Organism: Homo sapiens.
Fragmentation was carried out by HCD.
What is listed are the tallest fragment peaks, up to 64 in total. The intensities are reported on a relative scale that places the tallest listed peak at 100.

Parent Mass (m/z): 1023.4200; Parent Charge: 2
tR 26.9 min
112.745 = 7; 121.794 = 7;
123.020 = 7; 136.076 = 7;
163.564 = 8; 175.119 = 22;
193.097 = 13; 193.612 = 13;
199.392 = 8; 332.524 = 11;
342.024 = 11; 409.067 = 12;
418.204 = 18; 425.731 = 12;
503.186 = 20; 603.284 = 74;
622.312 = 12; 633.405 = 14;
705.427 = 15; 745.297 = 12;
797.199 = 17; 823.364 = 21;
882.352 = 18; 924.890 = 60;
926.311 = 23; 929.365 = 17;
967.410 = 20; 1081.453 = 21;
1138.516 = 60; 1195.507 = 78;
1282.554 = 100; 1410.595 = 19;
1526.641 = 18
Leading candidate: GYGNQDQSGGGGSGGYGQQDR isolated at M+1
Assignment confidence: 0.80
Matched peaks: 136.076: imm(Y) | 175.119: y1 | 193.097: a2 | 418.204: y3 | 503.186: b5-17 | 603.284: y5 | 745.297: b7-18 | 823.364: y7 | 1081.453: y11 | 1195.507: y13 | 1410.595: y15